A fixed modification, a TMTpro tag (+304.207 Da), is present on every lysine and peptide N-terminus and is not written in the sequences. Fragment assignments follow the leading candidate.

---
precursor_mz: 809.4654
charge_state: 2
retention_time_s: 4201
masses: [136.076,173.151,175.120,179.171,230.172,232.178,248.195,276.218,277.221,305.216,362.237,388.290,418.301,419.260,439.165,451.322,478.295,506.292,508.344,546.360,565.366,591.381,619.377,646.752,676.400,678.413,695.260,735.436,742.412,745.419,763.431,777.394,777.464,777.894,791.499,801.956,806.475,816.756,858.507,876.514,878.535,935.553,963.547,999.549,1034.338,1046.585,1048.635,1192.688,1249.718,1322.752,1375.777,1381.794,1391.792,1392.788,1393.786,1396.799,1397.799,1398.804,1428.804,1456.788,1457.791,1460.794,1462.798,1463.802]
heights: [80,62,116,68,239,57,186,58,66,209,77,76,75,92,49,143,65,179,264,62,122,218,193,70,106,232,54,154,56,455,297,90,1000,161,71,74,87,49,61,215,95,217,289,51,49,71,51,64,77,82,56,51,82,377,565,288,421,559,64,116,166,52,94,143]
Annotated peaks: 305.216 (intact tag) | 362.237 (b1) | 419.260 (b2) | 451.322 (y1) | 478.295 (a3) | 506.292 (b3) | 508.344 (y2) | 591.381 (a4) | 619.377 (b4) | 676.400 (b5) | 678.413 (y4-64) | 735.436 (a6) | 742.412 (y4) | 745.419 (b6-18) | 763.431 (b6) | 777.464 (parent-64(2+)) | 791.499 (y5-64) | 858.507 (b7-18) | 876.514 (b7) | 878.535 (y6-64) | 935.553 (a8) | 963.547 (b8) | 999.549 (y7) | 1046.585 (b9-64) | 1048.635 (y8-64) | 1192.688 (y10-64)
Rank 1: GGSLGSLSM(+15.99)GK 99%
Modified residues: oxidation on M9 | Matched intensity: 49% | Bond coverage: 10 of 10 | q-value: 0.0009 | Organism: Mus musculus | Observed mass: 1616.916 Da | Order not fixed by the main ion series: none

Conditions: Species: Mus musculus. The study examines how protein solubility in mouse cerebellum changes with age, profiling soluble and insoluble (insolubilome) tissue fractions. Samples were pooled in one 18-plex TMT set, and each run is one basic pH reverse phase fraction of that pooled mix. Proteins were proteolysed with trypsin. Note that the data were acquired on Orbitrap Exploris 480 with HCD fragmentation.